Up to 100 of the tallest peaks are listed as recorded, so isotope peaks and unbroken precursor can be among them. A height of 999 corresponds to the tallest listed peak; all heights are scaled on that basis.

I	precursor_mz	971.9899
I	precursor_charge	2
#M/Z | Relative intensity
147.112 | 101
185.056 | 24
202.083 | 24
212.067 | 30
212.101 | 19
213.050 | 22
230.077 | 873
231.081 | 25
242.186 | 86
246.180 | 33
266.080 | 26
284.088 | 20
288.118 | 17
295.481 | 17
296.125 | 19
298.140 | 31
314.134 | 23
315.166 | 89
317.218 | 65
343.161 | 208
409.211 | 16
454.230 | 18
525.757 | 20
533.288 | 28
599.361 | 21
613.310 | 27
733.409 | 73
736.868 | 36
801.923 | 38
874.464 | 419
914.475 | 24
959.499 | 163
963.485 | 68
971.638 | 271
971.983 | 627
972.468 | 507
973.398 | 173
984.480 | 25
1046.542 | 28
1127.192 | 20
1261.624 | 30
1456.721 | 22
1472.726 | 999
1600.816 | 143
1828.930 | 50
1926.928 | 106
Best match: DNIKPNSQSPESLSEAVK, 0.99
Modifications: none | Calculated monoisotopic mass: 1941.9643 Da | Precursor error: +0.5 ppm | Matched intensity: 68% | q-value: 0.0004 | Species: Nematostella vectensis
Explained peaks: 147.11 is y(1), 202.08 is a(2), 212.07 is b(2)-H2O, 212.10 is int. PN, 213.05 is b(2)-NH3, 230.08 is b(2), 231.08 is b(2) isotope, 242.19 is int. IK, 246.18 is y(2), 288.12 is int. SEA, 296.13 is int. SPE-H2O, 314.13 is int. SPE, 315.17 is a(3), 317.22 is y(3), 343.16 is b(3), 454.23 is b(4)-NH3, 533.29 is y(5), 733.41 is y(7), 736.87 is y(14)++, 914.48 is y(17)++, 959.50 is y(9), 963.49 is parent-NH3++, 971.98 is parent++, 984.48 is b(9), 1046.54 is y(10), 1261.62 is y(12), 1472.73 is y(14), 1600.82 is y(15)

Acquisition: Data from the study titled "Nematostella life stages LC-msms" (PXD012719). Sample organism: Nematostella vectensis. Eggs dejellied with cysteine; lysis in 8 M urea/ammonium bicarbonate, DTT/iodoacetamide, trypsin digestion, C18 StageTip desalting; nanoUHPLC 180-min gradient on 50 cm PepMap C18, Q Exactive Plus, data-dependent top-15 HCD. enzyme=trypsin. The software merged each recognised isotope cluster into one peak at charge 1.